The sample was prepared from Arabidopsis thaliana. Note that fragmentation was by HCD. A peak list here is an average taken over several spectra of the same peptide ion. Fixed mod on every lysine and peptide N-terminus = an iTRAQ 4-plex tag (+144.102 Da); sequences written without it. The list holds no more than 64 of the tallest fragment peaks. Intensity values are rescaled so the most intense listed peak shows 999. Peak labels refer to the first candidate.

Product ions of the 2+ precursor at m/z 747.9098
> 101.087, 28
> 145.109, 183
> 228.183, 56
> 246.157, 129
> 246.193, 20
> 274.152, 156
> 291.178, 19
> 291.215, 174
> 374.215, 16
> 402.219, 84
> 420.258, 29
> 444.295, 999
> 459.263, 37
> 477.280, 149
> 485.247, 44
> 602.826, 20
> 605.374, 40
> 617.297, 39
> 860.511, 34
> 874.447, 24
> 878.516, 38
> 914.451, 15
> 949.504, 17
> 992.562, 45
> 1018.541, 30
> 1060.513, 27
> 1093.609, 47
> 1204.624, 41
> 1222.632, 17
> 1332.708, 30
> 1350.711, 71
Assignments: 291.22 y1 +K | 420.26 y2 +E | 477.28 y3 +G | 878.52 y5 +EK | 992.56 y6 +N | 1093.61 y7 +T | 274.15 b1 +E | 617.30 b4 +QTN | 1018.54 b6 +EK | 459.26 y3-H2O | 860.51 y5-H2O | 485.25 b3-H2O | 246.16 a1 | 374.22 a2 | 145.11 whole tag
Top candidate: EQTNEKGEK
How sure: 99%
Modified residues: only the fixed ones
Protein match: Ferredoxin--NADP reductase, leaf isozyme 1, chloroplastic (LFNR1, Q9FKW6)
Location: 282-290